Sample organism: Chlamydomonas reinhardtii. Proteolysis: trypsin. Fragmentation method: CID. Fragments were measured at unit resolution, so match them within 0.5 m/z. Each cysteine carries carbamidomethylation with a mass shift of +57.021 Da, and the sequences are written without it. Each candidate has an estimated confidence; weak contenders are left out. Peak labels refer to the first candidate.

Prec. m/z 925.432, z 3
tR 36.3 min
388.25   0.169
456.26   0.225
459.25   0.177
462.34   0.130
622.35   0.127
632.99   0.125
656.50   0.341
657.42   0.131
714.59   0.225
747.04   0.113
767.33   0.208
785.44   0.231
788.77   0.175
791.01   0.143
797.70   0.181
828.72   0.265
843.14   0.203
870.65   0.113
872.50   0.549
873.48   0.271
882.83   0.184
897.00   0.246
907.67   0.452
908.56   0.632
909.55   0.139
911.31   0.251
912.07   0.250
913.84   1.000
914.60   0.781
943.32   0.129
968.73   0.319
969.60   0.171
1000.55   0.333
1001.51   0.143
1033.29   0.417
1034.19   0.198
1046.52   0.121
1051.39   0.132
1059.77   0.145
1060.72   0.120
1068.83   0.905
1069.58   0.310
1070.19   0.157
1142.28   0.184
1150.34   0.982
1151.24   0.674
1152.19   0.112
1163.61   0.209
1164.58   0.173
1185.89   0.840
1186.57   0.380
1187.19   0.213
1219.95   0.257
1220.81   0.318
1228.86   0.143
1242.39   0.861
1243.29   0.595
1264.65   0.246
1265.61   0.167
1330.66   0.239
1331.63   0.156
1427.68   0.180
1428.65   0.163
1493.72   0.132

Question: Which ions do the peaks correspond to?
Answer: y20++ at 1150.34; y19++ at 1068.83; y22++ at 1242.39; y21++ at 1185.89; y8+ at 872.50; y18++ at 1033.29; y6+ at 656.50; y9+ at 1000.55; y17++ at 968.73; y8+ isotope at 873.48; y22+++ at 828.72; y11+ at 1264.65; y7+ at 785.44; y4+ at 456.26; y12++ at 714.59; y10+ at 1163.61; y20+++ or y7-H2O+ at 767.33; y15++ at 843.14; y12+ at 1427.68; b4-NH3+ at 459.25; y10+ isotope at 1164.58; b3-NH3+ at 388.25; y11+ isotope at 1265.61; y12+ isotope at 1428.65; y9+ isotope at 1001.51; y21+++ at 791.01; b21++ at 1228.86; y6+ isotope at 657.42; b5-NH3+ at 622.35; y11++ at 632.99; b13-H2O++ at 747.04

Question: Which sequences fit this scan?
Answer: QYLAYAENHGTVYTYQSESLHGSR (confident)

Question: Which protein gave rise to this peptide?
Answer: Uncharacterized protein (CHLRE_07g352000v5, A0A2K3DLE7), residues 171 to 194.